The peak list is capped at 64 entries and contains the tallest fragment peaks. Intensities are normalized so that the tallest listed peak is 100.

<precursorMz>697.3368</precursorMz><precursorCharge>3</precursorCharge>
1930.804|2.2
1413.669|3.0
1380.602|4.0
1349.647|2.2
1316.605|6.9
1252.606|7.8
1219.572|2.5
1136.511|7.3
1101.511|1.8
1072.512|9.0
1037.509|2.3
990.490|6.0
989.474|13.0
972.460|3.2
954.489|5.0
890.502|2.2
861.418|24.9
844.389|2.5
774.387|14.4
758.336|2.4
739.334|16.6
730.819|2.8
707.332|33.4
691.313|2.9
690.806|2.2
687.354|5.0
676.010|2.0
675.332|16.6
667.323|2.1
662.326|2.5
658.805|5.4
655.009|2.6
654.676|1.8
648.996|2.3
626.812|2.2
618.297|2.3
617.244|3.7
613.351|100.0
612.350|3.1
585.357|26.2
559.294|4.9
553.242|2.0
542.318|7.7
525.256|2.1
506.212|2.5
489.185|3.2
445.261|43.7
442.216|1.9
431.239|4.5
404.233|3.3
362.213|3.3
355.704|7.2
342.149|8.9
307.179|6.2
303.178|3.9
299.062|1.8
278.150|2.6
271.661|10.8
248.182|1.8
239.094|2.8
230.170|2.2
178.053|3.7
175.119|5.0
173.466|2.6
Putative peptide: [+229.1629]-SQPAPPM[+15.9949]M[+15.9949]QSSQQQQR
Confidence: 99%
Precursor mass error: +0.1 ppm
Share of listed intensity explained: 75%
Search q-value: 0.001
Organism: Chlamydomonas reinhardtii
Order not fixed by the main ion series: S1-Q2, P6-M7
Peak labels: y_1 175.119, y_2 303.178, y_3 431.239, y_4 559.294, y_5 687.354, y_6 774.387, y_7 861.418, y_8 989.474, y_9 1136.511, y_11 1380.602, y_11 2+ 690.806, y_12 2+ 739.334, b_2 445.261, b_3 542.318, b_4 613.351, b_7 954.489, b_10 1316.605, y_7-NH3 844.389, y_8-NH3 972.460, y_9-CH4SO 1072.512, y_11-CH4SO 2+ 658.805, y_12-CH4SO 2+ 707.332, y_12-NH3 2+ 730.819, a_4 585.357, precursor-CH4SO 3+ 676.010, int(PPM[+15.9949]) 342.149, int(PPM[+15.9949]M[+15.9949]) 489.185, int(PPM[+15.9949]M[+15.9949]Q) 617.244, whole tag 230.170, y_11 2+ 13C 691.313

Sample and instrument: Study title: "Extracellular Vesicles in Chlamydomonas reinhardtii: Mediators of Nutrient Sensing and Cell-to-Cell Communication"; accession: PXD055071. Sample species: Chlamydomonas reinhardtii. Recorded for this sample: material: extracellular vesicles from culture medium. The proteins were cleaved with trypsin. Setup: Orbitrap Fusion, HCD.